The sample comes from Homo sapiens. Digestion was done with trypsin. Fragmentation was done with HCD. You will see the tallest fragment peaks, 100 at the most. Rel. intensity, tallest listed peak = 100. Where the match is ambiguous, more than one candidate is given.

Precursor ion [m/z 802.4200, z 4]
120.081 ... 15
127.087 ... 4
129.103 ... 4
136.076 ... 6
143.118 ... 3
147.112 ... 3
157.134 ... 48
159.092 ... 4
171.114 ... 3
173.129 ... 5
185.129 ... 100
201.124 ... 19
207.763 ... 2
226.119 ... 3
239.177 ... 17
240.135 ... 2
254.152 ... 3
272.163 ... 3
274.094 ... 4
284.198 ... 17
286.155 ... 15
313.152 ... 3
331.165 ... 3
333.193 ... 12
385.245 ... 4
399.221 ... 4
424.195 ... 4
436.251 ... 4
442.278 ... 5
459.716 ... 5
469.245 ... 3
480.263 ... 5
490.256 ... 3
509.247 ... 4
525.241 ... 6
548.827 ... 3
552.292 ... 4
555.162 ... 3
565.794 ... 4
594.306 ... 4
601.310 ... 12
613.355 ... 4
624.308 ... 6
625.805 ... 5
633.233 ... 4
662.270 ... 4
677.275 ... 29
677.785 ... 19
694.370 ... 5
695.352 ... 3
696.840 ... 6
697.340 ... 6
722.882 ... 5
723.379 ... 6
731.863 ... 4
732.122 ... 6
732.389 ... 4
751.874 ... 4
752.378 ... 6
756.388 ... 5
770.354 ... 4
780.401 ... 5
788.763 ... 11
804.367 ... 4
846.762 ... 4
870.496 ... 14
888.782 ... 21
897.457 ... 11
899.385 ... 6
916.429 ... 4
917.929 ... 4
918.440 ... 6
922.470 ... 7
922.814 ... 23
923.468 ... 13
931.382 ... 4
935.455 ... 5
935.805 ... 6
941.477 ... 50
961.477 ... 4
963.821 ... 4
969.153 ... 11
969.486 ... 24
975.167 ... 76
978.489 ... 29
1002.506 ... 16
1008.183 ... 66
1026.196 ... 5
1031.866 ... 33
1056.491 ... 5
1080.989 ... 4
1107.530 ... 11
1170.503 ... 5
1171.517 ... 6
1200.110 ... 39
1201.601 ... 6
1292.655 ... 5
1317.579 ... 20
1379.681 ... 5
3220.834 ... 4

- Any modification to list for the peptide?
  No modifications to list.

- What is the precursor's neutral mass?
  (m/z − 1.00728) × 4 = 3205.651 Da.

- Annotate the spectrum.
  147.11 = y1+, 333.19 = y2+, 480.26 = y3+, 594.31 = y4+, 978.49 = y7+, 1107.53 = y8+, 1292.66 = y10+, 1379.68 = y11+, 1200.11 = y20++, 888.78 = y23+++, 922.47 = y24+++, 941.48 = y25+++, 975.17 = y26+++, 1008.18 = y27+++, 756.39 = y27++++, 1031.87 = y28+++, 185.13 = b2+, 284.20 = b3+, 385.25 = b4+, 129.10 = y1-H2O+, 731.86 = y12-H2O++, 969.49 = y16-H2O++, 157.13 = a2+, 143.12 = int AV-CO, 171.11 = int AV, 173.13 = int VT-CO, 201.12 = int VT, 254.15 = int AVT-H2O, 272.16 = int AVT, 120.08 = F immonium, 136.08 = Y immonium, 159.09 = W immonium

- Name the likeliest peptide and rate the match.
  1. IAVTGTGAHPAFKYLAQTSGKEPTWNFWK (confidence 99%)